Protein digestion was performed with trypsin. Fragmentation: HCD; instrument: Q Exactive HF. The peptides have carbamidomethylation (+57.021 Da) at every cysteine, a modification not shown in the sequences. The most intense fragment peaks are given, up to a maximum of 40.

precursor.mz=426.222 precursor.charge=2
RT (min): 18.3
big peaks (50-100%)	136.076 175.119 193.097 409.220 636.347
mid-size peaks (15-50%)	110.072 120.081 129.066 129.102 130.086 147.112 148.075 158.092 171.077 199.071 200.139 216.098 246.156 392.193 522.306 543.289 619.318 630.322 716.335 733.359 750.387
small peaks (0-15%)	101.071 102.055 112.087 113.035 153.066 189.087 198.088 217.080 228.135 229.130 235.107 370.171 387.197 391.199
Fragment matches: 112.087 (imm. R-NH3), 136.076 (imm. Y), 158.092 (y1-NH3), 175.119 (y1), 198.088 (b2-H2O), 199.071 (b2-NH3), 200.139 (int. NL-CO), 216.098 (b2), 228.135 (int. NL), 229.130 (y2-NH3), 235.107 (int. YA), 246.156 (y2), 391.199 (int. NLY), 392.193 (y3-NH3), 409.220 (y3), 522.306 (y4), 619.318 (y5-NH3), 636.347 (y5), 733.359 (y6-NH3), 750.387 (y6)
Peptide call: TNNLYAR
Confidence: 99%
Modifications: none | Molecular formula: C36H58N12O12 | Backbone bonds with an ion: 6 of 6 | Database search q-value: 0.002 | Residues the ladder does not order: none